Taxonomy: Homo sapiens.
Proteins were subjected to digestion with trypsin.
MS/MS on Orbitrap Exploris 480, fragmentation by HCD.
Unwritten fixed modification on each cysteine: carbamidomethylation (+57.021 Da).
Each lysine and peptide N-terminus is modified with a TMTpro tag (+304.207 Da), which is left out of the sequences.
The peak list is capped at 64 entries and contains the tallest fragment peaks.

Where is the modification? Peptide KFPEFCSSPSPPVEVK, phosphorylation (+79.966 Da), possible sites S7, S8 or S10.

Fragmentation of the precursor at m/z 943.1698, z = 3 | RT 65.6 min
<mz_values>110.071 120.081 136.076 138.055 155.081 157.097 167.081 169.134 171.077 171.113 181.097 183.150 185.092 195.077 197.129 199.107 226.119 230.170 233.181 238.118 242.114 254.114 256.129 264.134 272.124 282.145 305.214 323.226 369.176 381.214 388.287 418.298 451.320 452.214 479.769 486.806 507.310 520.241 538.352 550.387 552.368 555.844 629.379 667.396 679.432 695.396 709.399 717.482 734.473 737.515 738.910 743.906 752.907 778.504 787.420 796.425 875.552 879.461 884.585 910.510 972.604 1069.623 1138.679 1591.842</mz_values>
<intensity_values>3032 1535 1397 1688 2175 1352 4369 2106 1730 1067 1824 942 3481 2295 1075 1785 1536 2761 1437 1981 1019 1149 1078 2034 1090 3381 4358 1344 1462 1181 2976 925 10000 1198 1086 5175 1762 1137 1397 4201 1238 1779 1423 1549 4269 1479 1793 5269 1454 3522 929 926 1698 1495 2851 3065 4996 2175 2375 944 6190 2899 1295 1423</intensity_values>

The site is S10, that is, KFPEFCSSPS[Phospho]PPVEVK. b(8)(2+) at 796.425 and b(8) at 1591.842: consistent with S10, not with S8. The site that agrees with b(7)(2+) at 752.907, b(8)(2+) at 796.425 and b(8) at 1591.842 is S10 and not S7.

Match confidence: near certain
Matched peaks: y(1) 451.320; y(2) 550.387; y(3) 679.432; y(4) 778.504; y(5) 875.552; y(6) 972.604; y(6)(2+) 486.806; b(1) 737.515; b(2) 884.585; b(4)(2+) 555.844; b(5)(2+) 629.379; b(6)(2+) 709.399; b(7)(2+) 752.907; b(8) 1591.842; b(8)(2+) 796.425; y(8)-98 1138.679; b(7)-18(2+) 743.906; b(8)-18(2+) 787.420; b(10)-98(2+) 879.461; p-98(3+) 910.510; int SP-28 157.097; int SP-18 167.081; int PV-28 169.134; int SP 185.092; int PV 197.129; int SSP-18 254.114; int SSP 272.124; imm(F) 120.081; intact tag 305.214